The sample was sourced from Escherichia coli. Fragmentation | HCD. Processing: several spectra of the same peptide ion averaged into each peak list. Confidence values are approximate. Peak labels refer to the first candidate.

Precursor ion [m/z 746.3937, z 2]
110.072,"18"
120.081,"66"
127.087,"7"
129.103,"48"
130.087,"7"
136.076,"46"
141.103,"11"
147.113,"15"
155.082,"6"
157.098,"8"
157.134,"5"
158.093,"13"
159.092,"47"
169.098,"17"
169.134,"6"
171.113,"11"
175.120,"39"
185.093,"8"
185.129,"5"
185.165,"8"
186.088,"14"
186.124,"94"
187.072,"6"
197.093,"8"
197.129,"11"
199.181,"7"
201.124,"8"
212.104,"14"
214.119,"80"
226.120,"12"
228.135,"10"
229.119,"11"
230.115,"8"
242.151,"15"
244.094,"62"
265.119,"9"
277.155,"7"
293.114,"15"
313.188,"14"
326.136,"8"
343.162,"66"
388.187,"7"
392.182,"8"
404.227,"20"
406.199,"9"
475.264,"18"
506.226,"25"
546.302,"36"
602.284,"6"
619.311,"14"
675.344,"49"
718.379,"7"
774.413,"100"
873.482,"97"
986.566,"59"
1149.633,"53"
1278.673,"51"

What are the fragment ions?
175.120,y1 +R
404.227,y4 +GAT
475.264,y5 +A
546.302,y6 +A
675.344,y7 +E
774.413,y8 +V
873.482,y9 +V
986.566,y10 +L
1149.633,y11 +Y
1278.673,y12 +E
214.119,b2 +NV
343.162,b3 +E
506.226,b4 +Y
619.311,b5 +L
718.379,b6 +V
158.093,y1-NH3
197.093,b2-NH3
326.136,b3-NH3
602.284,b5-NH3
186.124,a2
201.124,int. VE-CO
212.104,int. GAT-H2O
229.119,int. VE
230.115,int. GAT
265.119,int. EY-CO
277.155,int. YL
293.114,int. EY
388.187,int. EYL-H2O
392.182,int. VEY
406.199,int. EYL
136.076,immonium Y

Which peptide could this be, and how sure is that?
#1 NVEYLVVEAAGATR - confident, 99%

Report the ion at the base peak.
You are looking at y8 at m/z 774.413, which corresponds to the last 8 residues (VEAAGATR), charge 1+.